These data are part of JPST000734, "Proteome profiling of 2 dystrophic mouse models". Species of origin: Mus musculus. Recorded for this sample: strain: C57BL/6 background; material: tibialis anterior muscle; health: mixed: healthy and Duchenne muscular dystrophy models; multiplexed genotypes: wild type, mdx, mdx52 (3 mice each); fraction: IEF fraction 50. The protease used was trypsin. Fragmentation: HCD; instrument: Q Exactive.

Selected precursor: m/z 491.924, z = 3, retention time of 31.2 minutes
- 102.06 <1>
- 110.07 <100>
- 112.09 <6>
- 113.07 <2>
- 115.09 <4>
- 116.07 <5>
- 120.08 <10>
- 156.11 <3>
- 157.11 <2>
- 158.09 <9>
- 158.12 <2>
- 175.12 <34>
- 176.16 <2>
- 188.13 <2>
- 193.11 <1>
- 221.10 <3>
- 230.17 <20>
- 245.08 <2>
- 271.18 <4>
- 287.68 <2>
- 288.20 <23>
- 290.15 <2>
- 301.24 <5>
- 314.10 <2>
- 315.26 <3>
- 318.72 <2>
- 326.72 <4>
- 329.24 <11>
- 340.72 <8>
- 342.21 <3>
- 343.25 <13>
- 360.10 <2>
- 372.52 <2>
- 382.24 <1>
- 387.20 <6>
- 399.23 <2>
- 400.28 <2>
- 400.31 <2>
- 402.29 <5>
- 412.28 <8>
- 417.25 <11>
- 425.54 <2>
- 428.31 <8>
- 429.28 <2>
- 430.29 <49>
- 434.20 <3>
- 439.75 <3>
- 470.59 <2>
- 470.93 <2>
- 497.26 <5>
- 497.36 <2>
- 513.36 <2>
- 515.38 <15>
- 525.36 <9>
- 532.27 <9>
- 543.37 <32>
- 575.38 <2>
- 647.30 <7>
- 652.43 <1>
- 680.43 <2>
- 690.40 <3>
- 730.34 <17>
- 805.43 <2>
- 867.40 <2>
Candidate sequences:
1. (tmt)-LSIHM(ox)DDELR, 99%
Modifications: a TMT 6/10/11-plex tag on the N-terminus and oxidation on M5
Formula: C59[13C]4H105N16[15N]O21S
From protein: Protein furry homolog (Fry, E9Q8I9)
Residues: 632-641
Organism: Mus musculus
Precursor neutral mass: 1472.750 Da
Fragment ions: [(102.06, "imm(E)"), (110.07, "imm(H)"), (112.09, "imm(R-NH3)"), (157.11, "y1-H2O"), (158.09, "y1-NH3"), (175.12, "y1"), (230.17, "whole tag"), (245.08, "internal-DE"), (271.18, "y2-NH3"), (288.20, "y2"), (315.26, "a1"), (340.72, "b4 2+"), (343.25, "b1"), (360.10, "internal-DDE"), (399.23, "y3-H2O"), (402.29, "a2"), (412.28, "b2-H2O"), (417.25, "y3"), (430.29, "b2"), (470.59, "parent-CH4SO 3+"), (470.93, "parent-CH4SO 3+ M+1"), (515.38, "a3"), (525.36, "b3-H2O"), (532.27, "y4"), (543.37, "b3"), (647.30, "y5"), (652.43, "a4"), (680.43, "b4"), (730.34, "y6-CH4SO"), (867.40, "y7-CH4SO")]